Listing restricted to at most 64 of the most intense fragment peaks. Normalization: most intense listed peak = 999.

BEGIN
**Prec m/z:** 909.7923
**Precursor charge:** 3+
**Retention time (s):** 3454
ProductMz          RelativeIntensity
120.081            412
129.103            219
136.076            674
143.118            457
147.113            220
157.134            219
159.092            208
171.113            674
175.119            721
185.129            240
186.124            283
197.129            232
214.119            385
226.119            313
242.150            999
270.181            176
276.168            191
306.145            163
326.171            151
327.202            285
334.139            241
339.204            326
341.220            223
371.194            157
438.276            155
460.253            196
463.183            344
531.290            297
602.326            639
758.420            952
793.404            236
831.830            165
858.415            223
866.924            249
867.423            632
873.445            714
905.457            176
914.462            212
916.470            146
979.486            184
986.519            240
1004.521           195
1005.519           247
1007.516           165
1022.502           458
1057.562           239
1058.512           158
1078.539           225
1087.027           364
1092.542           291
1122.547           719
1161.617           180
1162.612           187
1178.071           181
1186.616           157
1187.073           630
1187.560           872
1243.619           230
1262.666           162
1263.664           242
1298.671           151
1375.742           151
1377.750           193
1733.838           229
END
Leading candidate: GLALEAESELERQDEALDGVAAAVDR
P(correct): 90%
Elemental formula: C113H187N33O45 | Theoretical neutral mass: 2726.3359 Da | Matched intensity: 52% | From protein: Synaptosomal-associated protein 47 (SNAP47, Q5SQN1) | Residues the ladder does not order: G1-L2, S8-E9, L10-E11, Q13-D14, G19-V20, A23-D25
Ions assigned:
- b3, 242.150
- y8, 758.420
- y1, 175.119
- y21^2, 1122.547
- y9, 873.445
- b2, 171.113
- y6, 602.326
- y22^2, 1187.073
- y19^2, 1022.502
- a2, 143.118
- internal AAA, 214.119
- y20^2, 1087.027
- y5, 531.290
- y10, 986.519
- internal LA, 185.129
- y11, 1057.562
- y15^2, 793.404
- y23^2, 1243.619
- internal LA-CO, 157.134
- y17^2, 914.462
- y4, 460.253
- y22-H2O^2, 1178.071
- y17-H2O^2, 905.457
- y8-NH3^2, 371.194
- y12, 1186.616
- b12, 1298.671

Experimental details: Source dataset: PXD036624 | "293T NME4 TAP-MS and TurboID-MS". Source species: Homo sapiens. Recorded for this sample: strain: HEK293T; material: cells; treatment: bait: NME4. Digestion was done with trypsin. Instrument: Q Exactive HF, HCD.